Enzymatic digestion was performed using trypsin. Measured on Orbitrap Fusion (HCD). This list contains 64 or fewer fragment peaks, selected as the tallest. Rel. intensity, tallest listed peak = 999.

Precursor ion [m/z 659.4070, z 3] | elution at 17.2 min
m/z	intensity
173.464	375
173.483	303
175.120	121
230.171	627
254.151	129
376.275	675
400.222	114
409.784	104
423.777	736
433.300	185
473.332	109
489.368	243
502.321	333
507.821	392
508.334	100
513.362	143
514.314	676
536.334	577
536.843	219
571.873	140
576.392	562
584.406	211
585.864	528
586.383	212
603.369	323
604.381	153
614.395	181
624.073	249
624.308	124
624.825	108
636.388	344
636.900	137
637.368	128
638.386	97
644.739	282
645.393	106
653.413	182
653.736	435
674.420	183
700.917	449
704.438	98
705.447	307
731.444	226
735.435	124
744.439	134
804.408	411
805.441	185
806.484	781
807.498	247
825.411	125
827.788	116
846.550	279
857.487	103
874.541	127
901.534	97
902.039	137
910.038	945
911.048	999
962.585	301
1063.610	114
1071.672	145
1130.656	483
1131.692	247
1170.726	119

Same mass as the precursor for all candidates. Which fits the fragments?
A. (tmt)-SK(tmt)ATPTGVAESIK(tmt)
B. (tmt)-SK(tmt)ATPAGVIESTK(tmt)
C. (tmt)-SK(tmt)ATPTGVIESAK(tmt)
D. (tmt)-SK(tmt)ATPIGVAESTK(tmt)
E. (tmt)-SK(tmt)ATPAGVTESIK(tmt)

Answer: E
Totals of matched b and y ions: 10 for A, 11 for B, 4 for C, 4 for D and 17 for E.

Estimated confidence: near certain
Fragment annotation: 376.275 y1; 489.368 y2; 576.392 y3; 705.447 y4; 806.484 y5; 962.585 y7; 1130.656 y9; 846.550 b4; 423.777 b4(2+); 507.821 b6(2+); 1071.672 b7; 536.334 b7(2+); 1170.726 b8; 585.864 b8(2+); 636.388 b9(2+); 700.917 b10(2+); 744.439 b11(2+); 735.435 b11-H2O(2+); 653.413 precursor-H2O(3+); 653.736 precursor-NH3(3+); 230.171 cleaved tag